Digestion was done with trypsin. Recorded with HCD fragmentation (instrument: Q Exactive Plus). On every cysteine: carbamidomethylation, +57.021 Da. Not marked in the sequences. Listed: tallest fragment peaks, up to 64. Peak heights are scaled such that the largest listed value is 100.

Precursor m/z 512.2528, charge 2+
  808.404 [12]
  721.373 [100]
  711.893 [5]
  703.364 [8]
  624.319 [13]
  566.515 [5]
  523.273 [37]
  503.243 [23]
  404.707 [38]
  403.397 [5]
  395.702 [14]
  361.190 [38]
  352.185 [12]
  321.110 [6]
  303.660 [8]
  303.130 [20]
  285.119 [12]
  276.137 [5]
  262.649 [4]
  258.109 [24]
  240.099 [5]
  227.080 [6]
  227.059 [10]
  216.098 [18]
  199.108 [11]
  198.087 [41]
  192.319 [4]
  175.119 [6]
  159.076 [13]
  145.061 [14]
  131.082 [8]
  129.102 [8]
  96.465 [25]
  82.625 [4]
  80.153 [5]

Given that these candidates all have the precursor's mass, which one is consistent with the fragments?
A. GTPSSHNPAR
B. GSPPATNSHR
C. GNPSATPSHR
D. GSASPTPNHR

It's D: GSASPTPNHR. b and y ions matched in the spectrum: 2 for A, 2 for B, 1 for C and 10 for D.

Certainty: almost certain, 99%
Peak annotations:
721.373 y6
198.087 b3-H2O
404.707 y7 2+
361.190 y6 2+
523.273 y4
503.243 p-H2O 2+
303.130 b4
216.098 b3
145.061 b2
395.702 y7-H2O 2+
624.319 y5
159.076 int(SA)
352.185 y6-H2O 2+
285.119 b4-H2O
808.404 y7
199.108 int(PT)
703.364 y6-H2O
303.660 y5-H2O 2+
131.082 int(SA-CO)
175.119 y1